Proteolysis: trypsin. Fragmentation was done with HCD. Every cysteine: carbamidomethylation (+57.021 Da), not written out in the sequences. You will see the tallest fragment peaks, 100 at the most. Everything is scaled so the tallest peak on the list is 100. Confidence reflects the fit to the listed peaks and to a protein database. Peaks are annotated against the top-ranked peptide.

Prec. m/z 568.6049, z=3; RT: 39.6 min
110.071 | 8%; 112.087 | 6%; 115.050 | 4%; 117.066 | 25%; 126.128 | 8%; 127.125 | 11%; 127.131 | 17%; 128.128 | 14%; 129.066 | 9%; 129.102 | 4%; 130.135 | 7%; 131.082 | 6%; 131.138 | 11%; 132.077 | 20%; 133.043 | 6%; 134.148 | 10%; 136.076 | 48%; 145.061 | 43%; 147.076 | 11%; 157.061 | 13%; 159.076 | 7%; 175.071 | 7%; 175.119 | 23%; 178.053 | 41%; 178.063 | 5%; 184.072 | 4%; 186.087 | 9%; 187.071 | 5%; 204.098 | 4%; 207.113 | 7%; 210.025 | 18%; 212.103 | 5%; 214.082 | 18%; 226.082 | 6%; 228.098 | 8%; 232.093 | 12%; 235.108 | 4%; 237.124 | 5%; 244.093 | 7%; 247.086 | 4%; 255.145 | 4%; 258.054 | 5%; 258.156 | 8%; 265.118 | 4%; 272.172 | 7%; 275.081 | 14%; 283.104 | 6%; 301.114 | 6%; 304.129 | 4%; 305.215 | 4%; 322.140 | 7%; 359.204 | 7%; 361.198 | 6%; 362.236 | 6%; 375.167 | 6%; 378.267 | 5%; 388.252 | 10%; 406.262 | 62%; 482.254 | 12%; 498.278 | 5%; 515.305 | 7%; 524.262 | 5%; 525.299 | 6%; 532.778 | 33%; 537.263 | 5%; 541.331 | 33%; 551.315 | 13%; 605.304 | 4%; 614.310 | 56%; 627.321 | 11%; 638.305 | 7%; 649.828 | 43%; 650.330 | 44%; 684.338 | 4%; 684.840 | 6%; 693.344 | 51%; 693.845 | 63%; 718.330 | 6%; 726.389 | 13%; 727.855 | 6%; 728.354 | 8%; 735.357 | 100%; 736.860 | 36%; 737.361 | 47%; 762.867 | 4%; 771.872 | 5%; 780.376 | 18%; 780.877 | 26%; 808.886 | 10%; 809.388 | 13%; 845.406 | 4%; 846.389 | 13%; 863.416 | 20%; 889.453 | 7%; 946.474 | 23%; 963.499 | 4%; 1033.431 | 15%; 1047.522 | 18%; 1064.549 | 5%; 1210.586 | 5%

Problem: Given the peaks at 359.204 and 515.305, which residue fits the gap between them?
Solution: Gap 156.101: arginine (R), residue mass 156.101.

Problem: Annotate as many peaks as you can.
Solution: 175.119 y1 +R | 272.172 y2 +P | 359.204 y3 +S | 515.305 y4 +R | 258.156 y4 2+ | 963.499 y8 | 482.254 y8 2+ | 1064.549 y9 +T | 532.778 y9 2+ | 614.310 y10 2+ +Y | 649.828 y11 2+ +A | 693.344 y12 2+ +S | 736.860 y13 2+ +S | 780.376 y14 2+ +S | 808.886 y15 2+ +G | 145.061 b2 +SG | 232.093 b3 +S | 255.145 y2-NH3 | 498.278 y4-NH3 | 627.321 y5-NH3 | 726.389 y6-NH3 | 889.453 y7-NH3 | 946.474 y8-NH3 | 1047.522 y9-NH3 | 524.262 y9-NH3 2+ | 1210.586 y10-NH3 | 605.304 y10-H2O 2+ | 684.338 y12-H2O 2+ | 727.855 y13-H2O 2+ | 214.082 b3-H2O | 301.114 b4-H2O | 117.066 a2 | 204.098 a3 | 131.082 int(SA-CO) | 147.076 int(SS-CO) | 157.061 int(SS-H2O) | 159.076 int(SA) | 175.071 int(SS) | 207.113 int(AY-CO) | 235.108 int(AY) | 237.124 int(YT-CO) | 265.118 int(YT) | 304.129 int(SAY-H2O) | 322.140 int(SAY) | 112.087 Imm-R-NH3 | 136.076 Imm-Y | 650.330 y11 2+ isotope | 684.840 y12-H2O 2+ isotope | 693.845 y12 2+ isotope | 728.354 y13-H2O 2+ isotope | 737.361 y13 2+ isotope | 780.877 y14 2+ isotope | 809.388 y15 2+ isotope

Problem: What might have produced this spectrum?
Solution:
1) SGSSSAYTGYVERSPR, 0.99

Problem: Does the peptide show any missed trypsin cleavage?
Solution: Missed cleavage count: 1; located after R13.